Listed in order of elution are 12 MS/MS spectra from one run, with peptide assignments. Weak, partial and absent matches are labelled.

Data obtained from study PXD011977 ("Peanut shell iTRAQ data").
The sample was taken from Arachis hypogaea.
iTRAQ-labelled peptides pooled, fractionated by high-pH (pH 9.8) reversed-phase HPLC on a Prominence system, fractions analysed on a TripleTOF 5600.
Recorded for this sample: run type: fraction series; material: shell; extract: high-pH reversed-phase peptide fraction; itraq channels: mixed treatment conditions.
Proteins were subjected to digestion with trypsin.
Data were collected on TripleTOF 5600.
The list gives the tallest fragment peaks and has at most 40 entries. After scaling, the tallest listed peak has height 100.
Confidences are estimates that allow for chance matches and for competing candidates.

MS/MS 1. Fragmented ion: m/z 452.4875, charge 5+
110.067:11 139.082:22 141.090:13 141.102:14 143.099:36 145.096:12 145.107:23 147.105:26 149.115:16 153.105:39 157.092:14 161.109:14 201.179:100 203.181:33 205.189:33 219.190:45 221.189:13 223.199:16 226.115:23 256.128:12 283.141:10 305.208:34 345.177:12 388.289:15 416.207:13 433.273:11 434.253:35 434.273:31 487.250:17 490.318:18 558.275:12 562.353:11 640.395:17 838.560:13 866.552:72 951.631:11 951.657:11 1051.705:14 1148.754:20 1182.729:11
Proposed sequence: [iTRAQ8plex]-EK[iTRAQ8plex]LPGGANK[iTRAQ8plex]K[iTRAQ8plex]
Assignment confidence: 0.65
Competing matches: anything else (confidence 0.35)
Peaks accounted for:
305.208  cleaved tag
434.253  b1
490.318  b3++
640.395  y7++
838.560  a2
866.552  b2
951.631  a3
1182.729  y6

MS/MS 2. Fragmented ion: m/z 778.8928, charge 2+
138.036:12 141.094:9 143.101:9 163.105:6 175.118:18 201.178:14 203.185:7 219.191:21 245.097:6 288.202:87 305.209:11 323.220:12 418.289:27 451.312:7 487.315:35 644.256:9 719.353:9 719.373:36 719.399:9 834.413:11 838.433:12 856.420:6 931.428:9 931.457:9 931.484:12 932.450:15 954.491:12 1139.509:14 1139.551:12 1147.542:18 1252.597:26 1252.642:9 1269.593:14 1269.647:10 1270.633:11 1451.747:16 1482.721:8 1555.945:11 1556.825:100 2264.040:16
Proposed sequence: no confident match

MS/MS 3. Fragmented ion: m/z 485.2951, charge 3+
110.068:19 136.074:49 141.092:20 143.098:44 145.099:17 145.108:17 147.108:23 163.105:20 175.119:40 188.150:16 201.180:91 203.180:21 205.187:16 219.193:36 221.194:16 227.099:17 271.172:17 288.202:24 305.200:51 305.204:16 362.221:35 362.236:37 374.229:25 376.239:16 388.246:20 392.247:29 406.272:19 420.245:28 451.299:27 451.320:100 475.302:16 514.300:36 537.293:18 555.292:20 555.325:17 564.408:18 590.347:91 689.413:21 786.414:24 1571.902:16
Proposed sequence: unassigned

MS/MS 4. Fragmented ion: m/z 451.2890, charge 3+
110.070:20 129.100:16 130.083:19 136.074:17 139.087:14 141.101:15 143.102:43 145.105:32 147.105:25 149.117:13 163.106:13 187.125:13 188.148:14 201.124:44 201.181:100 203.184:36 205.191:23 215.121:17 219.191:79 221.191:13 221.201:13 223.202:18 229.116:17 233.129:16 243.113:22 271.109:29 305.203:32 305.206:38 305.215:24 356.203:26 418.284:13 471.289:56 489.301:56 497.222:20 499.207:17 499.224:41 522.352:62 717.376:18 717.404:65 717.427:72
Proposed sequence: unassigned

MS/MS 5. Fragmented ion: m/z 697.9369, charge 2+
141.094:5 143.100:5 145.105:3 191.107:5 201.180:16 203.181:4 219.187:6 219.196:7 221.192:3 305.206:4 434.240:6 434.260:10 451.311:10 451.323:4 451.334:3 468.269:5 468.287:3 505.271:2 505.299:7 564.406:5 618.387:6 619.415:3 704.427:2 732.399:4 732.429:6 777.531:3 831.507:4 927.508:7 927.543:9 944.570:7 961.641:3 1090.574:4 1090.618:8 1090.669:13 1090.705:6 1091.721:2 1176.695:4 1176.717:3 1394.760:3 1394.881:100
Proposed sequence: [iTRAQ8plex]-EAINVLK[iTRAQ8plex]
Assignment confidence: 0.80
Competing matches: anything else (confidence 0.20)
Peaks accounted for:
434.260  b1
451.323  y1
505.299  b2
564.406  y2
618.387  b3
732.429  b4
777.531  y4
831.507  b5
927.543  b6-NH3
944.570  b6
961.641  y6

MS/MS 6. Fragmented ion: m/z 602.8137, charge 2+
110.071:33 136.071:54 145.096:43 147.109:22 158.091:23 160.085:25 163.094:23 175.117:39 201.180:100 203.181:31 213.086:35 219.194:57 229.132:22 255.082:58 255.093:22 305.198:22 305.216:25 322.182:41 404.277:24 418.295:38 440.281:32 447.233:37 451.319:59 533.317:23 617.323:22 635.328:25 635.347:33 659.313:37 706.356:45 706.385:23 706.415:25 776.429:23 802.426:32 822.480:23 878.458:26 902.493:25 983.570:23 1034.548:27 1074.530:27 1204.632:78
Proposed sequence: none found

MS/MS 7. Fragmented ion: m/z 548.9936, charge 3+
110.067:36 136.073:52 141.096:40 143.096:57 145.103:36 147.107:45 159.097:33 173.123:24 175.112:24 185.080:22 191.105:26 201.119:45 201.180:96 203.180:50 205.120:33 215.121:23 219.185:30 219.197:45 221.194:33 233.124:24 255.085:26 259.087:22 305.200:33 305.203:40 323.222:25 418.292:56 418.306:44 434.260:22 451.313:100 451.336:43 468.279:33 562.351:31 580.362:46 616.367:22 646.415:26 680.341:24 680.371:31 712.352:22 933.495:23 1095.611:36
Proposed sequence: [iTRAQ8plex]-LNSFIESVK[iTRAQ8plex]
Assignment confidence: 0.20
Competing matches: [iTRAQ8plex]-QRGFTSNVK[iTRAQ8plex] (confidence 0.15); anything else (confidence 0.65)
More than one sequence is compatible with the scan.
Peaks accounted for (best match):
418.292  b1
451.313  y1
1095.611  b7

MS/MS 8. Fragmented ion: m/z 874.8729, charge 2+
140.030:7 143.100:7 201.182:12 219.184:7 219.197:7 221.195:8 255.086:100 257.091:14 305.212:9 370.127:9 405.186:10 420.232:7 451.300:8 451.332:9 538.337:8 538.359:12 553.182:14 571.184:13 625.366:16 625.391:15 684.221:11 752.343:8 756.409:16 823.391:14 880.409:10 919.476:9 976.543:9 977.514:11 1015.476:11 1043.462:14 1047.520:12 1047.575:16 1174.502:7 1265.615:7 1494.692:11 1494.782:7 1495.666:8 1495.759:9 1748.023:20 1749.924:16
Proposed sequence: unidentified

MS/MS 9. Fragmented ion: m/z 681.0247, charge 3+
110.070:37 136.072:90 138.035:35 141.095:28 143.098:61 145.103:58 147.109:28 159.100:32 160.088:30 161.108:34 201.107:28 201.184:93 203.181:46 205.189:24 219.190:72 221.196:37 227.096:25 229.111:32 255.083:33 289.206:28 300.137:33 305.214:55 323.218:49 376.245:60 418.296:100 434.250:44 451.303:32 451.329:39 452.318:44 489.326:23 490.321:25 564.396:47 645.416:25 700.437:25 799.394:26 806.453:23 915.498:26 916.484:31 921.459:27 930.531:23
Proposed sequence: unidentified

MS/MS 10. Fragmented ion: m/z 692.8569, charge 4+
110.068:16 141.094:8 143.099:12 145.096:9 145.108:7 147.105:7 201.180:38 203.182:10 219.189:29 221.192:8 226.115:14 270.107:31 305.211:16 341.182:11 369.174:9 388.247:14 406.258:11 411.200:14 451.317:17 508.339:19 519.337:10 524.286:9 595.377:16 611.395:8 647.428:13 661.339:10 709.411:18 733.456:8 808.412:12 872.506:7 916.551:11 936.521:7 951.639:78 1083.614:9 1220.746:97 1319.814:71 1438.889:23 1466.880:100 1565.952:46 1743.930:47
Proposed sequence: none found
A peptide near this m/z would explain some peaks: [iTRAQ8plex]-TLK[iTRAQ8plex]PGDVFVFPQGQLHFQVNSGK[iTRAQ8plex], charge 5, m/z 691.99; its peaks: y1 451.317, y2 508.339, y4 709.411, b3 951.639, y7 1083.614, b6 1220.746, b7 1319.814, b8 1466.880, b9 1565.952

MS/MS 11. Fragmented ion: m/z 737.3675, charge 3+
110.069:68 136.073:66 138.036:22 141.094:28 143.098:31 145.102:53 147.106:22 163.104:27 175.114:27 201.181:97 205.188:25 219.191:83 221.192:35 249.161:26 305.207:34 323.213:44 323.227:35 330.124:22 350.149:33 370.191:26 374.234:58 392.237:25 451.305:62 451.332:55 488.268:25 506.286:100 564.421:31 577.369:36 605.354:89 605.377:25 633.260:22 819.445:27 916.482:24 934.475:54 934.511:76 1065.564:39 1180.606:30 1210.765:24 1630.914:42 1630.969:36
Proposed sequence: none found

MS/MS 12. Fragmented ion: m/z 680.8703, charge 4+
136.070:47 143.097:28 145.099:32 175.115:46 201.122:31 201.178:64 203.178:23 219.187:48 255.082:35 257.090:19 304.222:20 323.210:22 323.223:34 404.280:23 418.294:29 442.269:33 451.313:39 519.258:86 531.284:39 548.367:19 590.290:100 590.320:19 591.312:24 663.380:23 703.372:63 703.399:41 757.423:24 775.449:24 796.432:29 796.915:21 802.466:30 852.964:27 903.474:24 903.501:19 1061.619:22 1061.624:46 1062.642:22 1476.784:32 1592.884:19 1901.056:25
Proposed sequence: [iTRAQ8plex]-GLNWQILDAGEVRVDADIK[iTRAQ8plex]
Assignment confidence: 0.75
Competing matches: anything else (confidence 0.25)
Peaks accounted for:
451.313  y1
531.284  y12+++
703.399  y10++
757.423  b4-H2O
775.449  b4
796.432  y12++
852.964  y13++
903.501  b5